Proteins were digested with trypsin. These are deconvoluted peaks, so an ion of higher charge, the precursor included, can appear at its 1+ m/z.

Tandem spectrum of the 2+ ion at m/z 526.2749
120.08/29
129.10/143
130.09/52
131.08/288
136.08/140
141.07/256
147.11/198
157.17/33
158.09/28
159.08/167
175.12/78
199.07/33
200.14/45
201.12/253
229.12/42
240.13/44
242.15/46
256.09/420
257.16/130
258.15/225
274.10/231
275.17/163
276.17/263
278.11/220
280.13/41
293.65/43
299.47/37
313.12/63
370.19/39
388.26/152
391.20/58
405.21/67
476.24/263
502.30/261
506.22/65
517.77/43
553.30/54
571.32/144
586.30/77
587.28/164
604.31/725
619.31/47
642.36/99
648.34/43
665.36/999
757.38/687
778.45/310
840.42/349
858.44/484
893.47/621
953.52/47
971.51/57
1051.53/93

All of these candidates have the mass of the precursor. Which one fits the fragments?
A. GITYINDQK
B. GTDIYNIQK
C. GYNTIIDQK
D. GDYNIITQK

It is B, GTDIYNIQK. Tally of matched b and y ions: 2 for A, 9 for B, 2 for C and 2 for D.

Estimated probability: 0.99
Assigned peaks:
mz,ion
129.10,y1-H2O
130.09,y1-NH3
131.08,a2
136.08,immonium Y
141.07,b2-H2O
147.11,y1
159.08,b2
201.12,internal DI-CO
229.12,internal DI
242.15,internal IQ
256.09,b3-H2O
257.16,y2-H2O
258.15,y2-NH3
274.10,b3
275.17,y2
278.11,internal YN
388.26,y3
391.20,internal IYN
502.30,y4
506.22,internal DIYN
648.34,y5-NH3
665.36,y5
778.45,y6
893.47,y7